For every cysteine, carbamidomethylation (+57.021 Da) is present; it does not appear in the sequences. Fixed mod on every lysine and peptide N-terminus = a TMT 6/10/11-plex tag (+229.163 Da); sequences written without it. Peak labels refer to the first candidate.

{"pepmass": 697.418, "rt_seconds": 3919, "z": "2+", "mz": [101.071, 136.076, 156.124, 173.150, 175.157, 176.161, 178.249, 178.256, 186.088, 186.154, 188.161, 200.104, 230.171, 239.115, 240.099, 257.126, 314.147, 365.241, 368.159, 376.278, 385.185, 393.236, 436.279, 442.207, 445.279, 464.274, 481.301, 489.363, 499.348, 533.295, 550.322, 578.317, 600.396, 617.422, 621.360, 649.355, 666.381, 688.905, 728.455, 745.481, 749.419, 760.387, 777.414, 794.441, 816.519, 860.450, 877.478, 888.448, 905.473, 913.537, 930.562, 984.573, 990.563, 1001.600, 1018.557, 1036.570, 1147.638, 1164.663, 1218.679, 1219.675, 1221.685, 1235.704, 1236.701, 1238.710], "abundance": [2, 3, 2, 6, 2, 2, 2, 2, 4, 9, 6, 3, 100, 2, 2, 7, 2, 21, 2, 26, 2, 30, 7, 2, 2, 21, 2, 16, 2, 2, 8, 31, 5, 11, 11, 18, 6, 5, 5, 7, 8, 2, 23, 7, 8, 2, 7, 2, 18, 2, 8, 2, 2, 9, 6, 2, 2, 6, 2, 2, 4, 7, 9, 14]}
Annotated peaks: 376.278 y1+ | 489.363 y2+ | 617.422 y3+ | 745.481 y4+ | 816.519 y5+ | 930.562 y6+ | 1001.600 y7+ | 393.236 b1+ | 464.274 b2+ | 578.317 b3+ | 649.355 b4+ | 777.414 b5+ | 905.473 b6+ | 1018.557 b7+ | 600.396 y3-NH3+ | 728.455 y4-NH3+ | 913.537 y6-NH3+ | 984.573 y7-NH3+ | 760.387 b5-NH3+ | 888.448 b6-NH3+ | 365.241 a1+ | 436.279 a2+ | 550.322 a3+ | 621.360 a4+ | 749.419 a5+ | 877.478 a6+ | 990.563 a7+ | 688.905 precursor-NH3++ | 186.088 AN internal | 200.104 AQ internal | 257.126 QQ internal | 314.147 NAQ internal | 385.185 ANAQ internal | 442.207 NAQQ internal | 101.071 Q immonium | 136.076 Y immonium | 230.171 whole tag
Ranking:
1. YANAQQLK 0.99
Backbone bonds with an ion: 7 of 7
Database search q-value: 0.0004
Precursor neutral mass: 1392.821 Da
Order not fixed by the main ion series: none

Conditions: Taxon: Desulfitobacterium hafniense DCB-2. Desulfitobacterium hafniense strain DCB-2 was grown in six conditions (pyruvate fermentation and five respiratory combinations of electron donors: pyruvate, lactate, H2; and acceptors: fumarate, the organohalide 3-chloro-4-hydroxyphenylacetate) to identify proteins linked to each energy metabolism. Triplicate cultures (18 samples) were split over two TMT10plex sets with a pooled bridge channel, each set fractionated into 12 OFF-Gel fractions. Peptides were generated by digestion with trypsin. Note that the data were acquired on Orbitrap Fusion Lumos with HCD fragmentation.